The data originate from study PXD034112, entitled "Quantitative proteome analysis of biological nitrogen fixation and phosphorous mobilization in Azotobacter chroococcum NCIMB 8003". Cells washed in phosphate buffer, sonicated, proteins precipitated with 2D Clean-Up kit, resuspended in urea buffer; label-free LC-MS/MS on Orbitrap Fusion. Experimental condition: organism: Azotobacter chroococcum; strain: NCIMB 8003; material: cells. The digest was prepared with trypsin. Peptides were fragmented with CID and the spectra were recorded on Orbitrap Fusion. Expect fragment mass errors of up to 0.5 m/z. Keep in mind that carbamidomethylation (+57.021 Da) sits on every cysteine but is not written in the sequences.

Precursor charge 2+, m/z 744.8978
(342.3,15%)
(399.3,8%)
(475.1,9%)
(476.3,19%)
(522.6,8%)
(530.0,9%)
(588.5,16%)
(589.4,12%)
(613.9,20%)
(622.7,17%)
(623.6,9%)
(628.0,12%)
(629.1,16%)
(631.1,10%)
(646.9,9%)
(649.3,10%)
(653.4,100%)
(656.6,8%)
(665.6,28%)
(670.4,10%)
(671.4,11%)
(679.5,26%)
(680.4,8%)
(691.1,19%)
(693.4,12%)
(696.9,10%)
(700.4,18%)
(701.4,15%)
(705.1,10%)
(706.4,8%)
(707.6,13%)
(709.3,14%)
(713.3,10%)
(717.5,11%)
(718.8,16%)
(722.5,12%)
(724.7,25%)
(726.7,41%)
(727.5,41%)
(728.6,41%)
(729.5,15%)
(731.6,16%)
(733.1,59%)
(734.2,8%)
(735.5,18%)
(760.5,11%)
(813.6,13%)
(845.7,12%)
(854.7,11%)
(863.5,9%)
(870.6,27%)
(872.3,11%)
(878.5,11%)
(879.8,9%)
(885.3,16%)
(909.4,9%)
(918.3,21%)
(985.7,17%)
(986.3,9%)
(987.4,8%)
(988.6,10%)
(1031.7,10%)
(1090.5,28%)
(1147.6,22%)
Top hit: FDVSDAIRDAGPLL, 90%
Modified residues: none; Calculated mass: 1487.7620 Da; Matched intensity: 8%; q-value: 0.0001; Order not shown by the fragments: F1-A6, I7-A10, P12-L14
Peak labels: 342.3 -> y3; 399.3 -> y4; 854.7 -> y8; 1090.5 -> b10; 1147.6 -> b11